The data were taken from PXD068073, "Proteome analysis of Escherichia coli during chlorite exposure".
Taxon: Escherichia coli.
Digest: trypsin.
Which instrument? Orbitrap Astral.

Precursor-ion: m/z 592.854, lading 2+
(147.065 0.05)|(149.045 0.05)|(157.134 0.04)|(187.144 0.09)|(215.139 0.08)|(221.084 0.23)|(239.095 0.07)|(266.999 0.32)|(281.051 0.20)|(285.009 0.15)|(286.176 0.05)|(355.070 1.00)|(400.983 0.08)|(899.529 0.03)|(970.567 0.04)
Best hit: TLALLEQQLR - possible, 60%; or something else - possible, 40%
Precursor neutral mass: 1183.693 Da
Explained peaks: 187.144 is a2, 215.139 is b2, 286.176 is b3, 899.529 is y7, 970.567 is y8